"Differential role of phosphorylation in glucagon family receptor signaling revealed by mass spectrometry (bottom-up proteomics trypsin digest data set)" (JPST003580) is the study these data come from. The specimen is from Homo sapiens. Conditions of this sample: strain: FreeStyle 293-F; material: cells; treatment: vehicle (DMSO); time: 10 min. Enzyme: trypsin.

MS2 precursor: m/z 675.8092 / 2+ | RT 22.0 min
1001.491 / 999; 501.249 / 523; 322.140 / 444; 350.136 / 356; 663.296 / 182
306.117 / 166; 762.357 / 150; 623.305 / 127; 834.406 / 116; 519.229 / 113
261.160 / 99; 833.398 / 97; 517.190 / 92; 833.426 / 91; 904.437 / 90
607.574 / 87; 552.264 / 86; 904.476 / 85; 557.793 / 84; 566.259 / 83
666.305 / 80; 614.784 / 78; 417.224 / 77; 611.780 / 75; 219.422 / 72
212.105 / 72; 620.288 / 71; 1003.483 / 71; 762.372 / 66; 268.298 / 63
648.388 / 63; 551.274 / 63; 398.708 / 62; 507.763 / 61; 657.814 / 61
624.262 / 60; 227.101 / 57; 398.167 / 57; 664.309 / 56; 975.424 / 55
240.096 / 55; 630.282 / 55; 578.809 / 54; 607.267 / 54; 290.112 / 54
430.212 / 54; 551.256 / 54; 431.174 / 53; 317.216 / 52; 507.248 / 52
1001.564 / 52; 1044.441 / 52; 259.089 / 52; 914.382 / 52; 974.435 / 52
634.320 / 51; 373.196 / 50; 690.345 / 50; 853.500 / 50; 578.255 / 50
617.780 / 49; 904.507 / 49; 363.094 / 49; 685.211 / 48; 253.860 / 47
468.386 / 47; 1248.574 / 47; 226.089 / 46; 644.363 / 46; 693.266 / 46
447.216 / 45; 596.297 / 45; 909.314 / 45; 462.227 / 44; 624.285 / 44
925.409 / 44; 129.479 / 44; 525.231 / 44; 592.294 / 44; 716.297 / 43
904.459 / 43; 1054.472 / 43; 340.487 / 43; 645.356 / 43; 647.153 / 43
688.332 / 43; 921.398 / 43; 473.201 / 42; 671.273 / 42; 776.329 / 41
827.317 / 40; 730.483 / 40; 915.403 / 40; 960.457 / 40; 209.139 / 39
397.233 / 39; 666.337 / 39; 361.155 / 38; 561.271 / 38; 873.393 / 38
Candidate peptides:
- (cam)-YEPAAVSEQGDK (prob. 0.65)
- YE(cam)PAAVSEQGDK (prob. 0.05)
Too few site-determining ions to place the modification firmly.
Peak assignments (best match):
* 322.140 = a2+
* 350.136 = b2+
* 447.216 = y4+
* 501.249 = y10++
* 663.296 = y6+
* 688.332 = b6+
* 762.357 = y7+
* 833.398 = y8+
* 904.437 = y9+
* 1001.491 = y10+